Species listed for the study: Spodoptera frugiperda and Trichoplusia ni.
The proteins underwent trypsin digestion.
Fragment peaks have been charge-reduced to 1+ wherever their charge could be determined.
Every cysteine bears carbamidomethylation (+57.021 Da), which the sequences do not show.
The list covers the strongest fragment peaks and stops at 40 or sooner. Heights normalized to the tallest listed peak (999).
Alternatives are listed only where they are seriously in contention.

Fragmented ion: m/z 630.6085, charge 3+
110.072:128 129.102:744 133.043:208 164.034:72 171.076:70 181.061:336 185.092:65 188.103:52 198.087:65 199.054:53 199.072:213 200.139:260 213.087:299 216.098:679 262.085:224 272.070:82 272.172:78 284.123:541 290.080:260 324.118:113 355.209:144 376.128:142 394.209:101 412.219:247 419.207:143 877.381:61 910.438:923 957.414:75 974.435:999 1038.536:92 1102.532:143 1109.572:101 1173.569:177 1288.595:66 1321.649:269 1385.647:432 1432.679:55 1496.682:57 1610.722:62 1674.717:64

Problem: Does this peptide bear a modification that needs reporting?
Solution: Yes, record oxidation on M14.

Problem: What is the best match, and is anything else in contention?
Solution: SQCEPDAKPNTQDM(ox)PR
Match probability: 0.99
Other candidates: none

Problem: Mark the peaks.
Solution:
y2 272.172
y3 419.207
y7 877.381
y8 974.435
y9 1102.532
y10 1173.569
y11 1288.595
y12 1385.647
y14 1674.717
b2 216.098
b3 376.128
y3-CH4SO 355.209
y8-CH4SO 910.438
y8-NH3 957.414
y9-CH4SO 1038.536
y10-CH4SO 1109.572
y12-CH4SO 1321.649
y13-H2O 1496.682
y14-CH4SO 1610.722
b2-H2O 198.087
b2-NH3 199.072
a2 188.103
int. PDA 284.123
int. PDAK 412.219
Imm-C(cam) 133.043